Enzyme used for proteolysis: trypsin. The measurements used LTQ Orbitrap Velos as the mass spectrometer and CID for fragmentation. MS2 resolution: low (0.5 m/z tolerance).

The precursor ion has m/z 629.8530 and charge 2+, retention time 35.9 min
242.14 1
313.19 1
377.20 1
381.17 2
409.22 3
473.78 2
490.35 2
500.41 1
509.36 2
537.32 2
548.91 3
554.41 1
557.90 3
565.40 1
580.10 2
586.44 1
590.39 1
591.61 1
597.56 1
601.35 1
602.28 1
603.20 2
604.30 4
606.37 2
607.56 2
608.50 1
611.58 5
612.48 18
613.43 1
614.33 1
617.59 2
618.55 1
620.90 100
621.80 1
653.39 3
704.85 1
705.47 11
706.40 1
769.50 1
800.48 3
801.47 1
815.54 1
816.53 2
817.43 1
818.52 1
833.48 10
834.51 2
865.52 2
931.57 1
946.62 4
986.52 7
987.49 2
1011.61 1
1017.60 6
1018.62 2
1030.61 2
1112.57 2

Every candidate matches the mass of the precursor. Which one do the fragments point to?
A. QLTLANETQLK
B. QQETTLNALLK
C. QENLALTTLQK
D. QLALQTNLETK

Pick D, QLALQTNLETK. Matches among the b and y ions: 6 for A, 4 for B, 3 for C and 16 for D.

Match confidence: very strong, 99%
Peak assignments: 409.22 b4-NH3, 490.35 y4, 604.30 y5, 620.90 precursor-H2O^2+, 705.47 y6, 706.40 y6 isotope, 833.48 y7, 834.51 y7 isotope, 865.52 b8-NH3, 946.62 y8, 1017.60 y9, 1018.62 y9 isotope